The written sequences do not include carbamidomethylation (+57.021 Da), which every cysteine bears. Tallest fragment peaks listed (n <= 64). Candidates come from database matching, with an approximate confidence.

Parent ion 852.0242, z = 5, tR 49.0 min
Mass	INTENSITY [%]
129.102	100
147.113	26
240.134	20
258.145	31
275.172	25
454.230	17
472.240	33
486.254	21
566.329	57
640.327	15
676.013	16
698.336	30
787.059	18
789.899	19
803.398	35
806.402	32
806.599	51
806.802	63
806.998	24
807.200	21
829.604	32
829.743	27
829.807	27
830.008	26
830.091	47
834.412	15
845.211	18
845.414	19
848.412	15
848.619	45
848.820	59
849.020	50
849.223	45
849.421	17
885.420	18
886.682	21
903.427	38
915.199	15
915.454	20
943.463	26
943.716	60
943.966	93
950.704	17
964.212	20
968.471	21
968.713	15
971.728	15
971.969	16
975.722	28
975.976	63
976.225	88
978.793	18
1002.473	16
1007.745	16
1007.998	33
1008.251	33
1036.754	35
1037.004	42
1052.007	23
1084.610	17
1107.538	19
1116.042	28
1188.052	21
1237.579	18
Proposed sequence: LDKENAIDRAEQAEADKKQAEDRCKQLEEEQQALQK (60%) or other (40%)
Peak assignments: 147.113 = y1 | 275.172 = y2 | 1052.007 = y17^2+ | 1116.042 = y18^2+ | 787.059 = y19^3+ | 806.402 = y34^5+ | 486.254 = b4 | 885.420 = b16^2+ | 676.013 = b18^3+ | 129.102 = y1-H2O | 258.145 = y2-NH3 | 943.463 = y15-NH3^2+ | 1107.538 = y18-NH3^2+ | 848.412 = precursor-H2O^5+ | 848.619 = precursor-NH3^5+ | 806.599 = y34^5+ iso1 | 806.802 = y34^5+ iso2 | 806.998 = y34^5+ iso3 | 848.820 = precursor-NH3^5+ iso1 | 849.020 = precursor-NH3^5+ iso2 | 849.223 = precursor-NH3^5+ iso3

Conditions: The origin of the sample is Homo sapiens. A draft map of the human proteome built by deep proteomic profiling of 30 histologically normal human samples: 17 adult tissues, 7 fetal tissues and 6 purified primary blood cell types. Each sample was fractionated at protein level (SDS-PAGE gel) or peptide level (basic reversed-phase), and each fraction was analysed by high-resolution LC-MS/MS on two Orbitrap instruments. Enzymatic digestion was performed using trypsin. Acquired with HCD fragmentation.